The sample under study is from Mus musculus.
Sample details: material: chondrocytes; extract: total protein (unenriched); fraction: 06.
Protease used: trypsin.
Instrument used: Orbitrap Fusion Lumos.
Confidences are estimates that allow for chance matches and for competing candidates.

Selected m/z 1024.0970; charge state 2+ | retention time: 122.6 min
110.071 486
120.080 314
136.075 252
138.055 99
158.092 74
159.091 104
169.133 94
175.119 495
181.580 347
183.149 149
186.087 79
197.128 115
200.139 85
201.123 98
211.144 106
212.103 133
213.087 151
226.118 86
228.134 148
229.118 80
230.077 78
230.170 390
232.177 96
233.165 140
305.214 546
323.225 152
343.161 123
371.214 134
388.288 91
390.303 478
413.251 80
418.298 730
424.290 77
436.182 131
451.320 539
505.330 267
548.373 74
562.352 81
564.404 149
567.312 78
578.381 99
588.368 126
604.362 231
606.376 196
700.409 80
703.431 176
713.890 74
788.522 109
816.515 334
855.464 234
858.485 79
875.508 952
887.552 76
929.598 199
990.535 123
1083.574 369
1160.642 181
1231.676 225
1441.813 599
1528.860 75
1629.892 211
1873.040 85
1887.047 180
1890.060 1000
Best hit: (+304.21)-LSTPIAGLDNINVFLR, probability 99%
PTMs: a TMTpro tag on the N-terminus; Calculated monoisotopic mass: 2046.1798 Da; Precursor mass error: -0.2 ppm; Bond coverage: 9 of 15; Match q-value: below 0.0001; Source protein: LIM domain only 7 (Lmo7, A0AAQ4VMW3); Location: 63-78; Residues whose order the peaks leave open: G7-L8, N10-L15
Assigned peaks: Imm-F (120.080) | y1-NH3 (158.092) | y1 (175.119) | int(PI-CO) (183.149) | int(NI-CO) (200.139) | int(LD-CO) (201.123) | int(PI) (211.144) | int(NI) (228.134) | int(LD) (229.118) | int(DN) (230.077) | whole tag (305.214) | int(LDN) (343.161) | a1 (390.303) | b1 (418.298) | b2 (505.330) | int(PIAGLD) (567.312) | a3 (578.381) | b3-H2O (588.368) | b3 (606.376) | b4 (703.431) | a5 (788.522) | b5 (816.515) | y7-NH3 (858.485) | y7 (875.508) | b6 (887.552) | y8 (990.535) | y10 (1160.642) | y11 (1231.676) | y13 (1441.813) | y15 (1629.892)